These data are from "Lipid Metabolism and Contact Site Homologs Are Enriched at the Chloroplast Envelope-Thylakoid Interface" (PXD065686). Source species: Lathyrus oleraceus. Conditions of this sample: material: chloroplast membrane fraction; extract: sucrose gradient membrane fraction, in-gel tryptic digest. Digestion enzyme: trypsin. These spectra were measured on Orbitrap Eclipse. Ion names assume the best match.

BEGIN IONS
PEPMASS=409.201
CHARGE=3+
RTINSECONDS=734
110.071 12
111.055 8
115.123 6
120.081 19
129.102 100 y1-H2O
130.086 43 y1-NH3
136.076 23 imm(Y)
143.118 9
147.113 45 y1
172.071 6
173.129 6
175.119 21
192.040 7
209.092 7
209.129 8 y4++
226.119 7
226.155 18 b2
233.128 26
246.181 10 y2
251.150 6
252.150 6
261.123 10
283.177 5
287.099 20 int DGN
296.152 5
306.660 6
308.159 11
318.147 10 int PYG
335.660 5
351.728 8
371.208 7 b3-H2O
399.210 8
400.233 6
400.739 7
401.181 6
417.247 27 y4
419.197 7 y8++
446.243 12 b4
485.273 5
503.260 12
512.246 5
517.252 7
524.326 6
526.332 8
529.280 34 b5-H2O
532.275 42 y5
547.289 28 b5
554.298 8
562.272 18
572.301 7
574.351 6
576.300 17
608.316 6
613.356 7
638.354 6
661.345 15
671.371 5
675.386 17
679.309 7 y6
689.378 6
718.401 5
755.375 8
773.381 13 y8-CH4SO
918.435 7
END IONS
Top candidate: KPYGTM(ox)DGNVK
Estimated confidence: 99%
PTMs: oxidation on M6; Formula: C52H84N14O18S; Monoisotopic mass: 1224.5809 Da; Intensity explained: 53%; Measured neutral mass: 1224.581 Da; Order not shown by the fragments: K1-P2, G8-N9